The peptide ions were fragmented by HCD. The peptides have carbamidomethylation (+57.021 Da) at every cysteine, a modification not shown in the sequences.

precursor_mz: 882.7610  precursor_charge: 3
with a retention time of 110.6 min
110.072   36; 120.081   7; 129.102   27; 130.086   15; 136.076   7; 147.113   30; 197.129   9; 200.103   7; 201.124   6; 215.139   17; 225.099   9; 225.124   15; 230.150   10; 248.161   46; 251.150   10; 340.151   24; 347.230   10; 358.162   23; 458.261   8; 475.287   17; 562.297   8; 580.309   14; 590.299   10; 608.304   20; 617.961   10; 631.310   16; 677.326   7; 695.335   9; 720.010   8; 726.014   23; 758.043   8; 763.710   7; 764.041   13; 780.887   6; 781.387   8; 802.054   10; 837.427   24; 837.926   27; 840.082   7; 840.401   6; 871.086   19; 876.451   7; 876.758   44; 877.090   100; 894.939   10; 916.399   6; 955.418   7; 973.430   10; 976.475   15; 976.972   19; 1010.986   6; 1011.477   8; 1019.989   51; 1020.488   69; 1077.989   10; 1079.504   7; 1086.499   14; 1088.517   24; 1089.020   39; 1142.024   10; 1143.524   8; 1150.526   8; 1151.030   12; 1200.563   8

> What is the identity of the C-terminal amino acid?
Lysine, symbol K.

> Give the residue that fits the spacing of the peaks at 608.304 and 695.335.
The difference is 87.031, which corresponds to serine (S), residue mass 87.032.

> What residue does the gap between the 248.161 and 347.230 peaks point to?
A difference of 99.069 is observed; it matches valine (V), residue mass 99.068.

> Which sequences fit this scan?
{"ELDLHSYDLGIENRDATNDQVTK": 0.99}

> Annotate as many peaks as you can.
147.113 = y(1) +K; 248.161 = y(2) +T; 347.230 = y(3) +V; 475.287 = y(4) +Q; 631.310 = y(11)^2; 780.887 = y(14)^2 +GIE; 837.427 = y(15)^2 +L; 894.939 = y(16)^2 +D; 976.475 = y(17)^2 +Y; 1019.989 = y(18)^2 +S; 1088.517 = y(19)^2 +H; 763.710 = y(20)^3 +L; 802.054 = y(21)^3 +D; 358.162 = b(3) +ELD; 608.304 = b(5) +LH; 695.335 = b(6) +S; 973.430 = b(8) +YD; 1143.524 = b(10) +LG; 1150.526 = b(20)^2; 129.102 = y(1)-H2O; 130.086 = y(1)-NH3; 230.150 = y(2)-H2O; 458.261 = y(4)-NH3; 1010.986 = y(18)-H2O^2; 1011.477 = y(18)-NH3^2; 1079.504 = y(19)-H2O^2; 225.124 = b(2)-H2O; 340.151 = b(3)-H2O; 590.299 = b(5)-H2O; 677.326 = b(6)-H2O; 955.418 = b(8)-H2O; 1077.989 = b(19)-NH3^2; 215.139 = a(2); 580.309 = a(5); 876.758 = parent-H2O^3; 877.090 = parent-NH3^3; 201.124 = internal VT; 225.099 = internal HS; 251.150 = internal LH; 110.072 = immonium H; 136.076 = immonium Y; 764.041 = y(20)^3 iso1; 781.387 = y(14)^2 iso1; 837.926 = y(15)^2 iso1; 976.972 = y(17)^2 iso1; 1020.488 = y(18)^2 iso1; 1089.020 = y(19)^2 iso1; 1151.030 = b(20)^2 iso1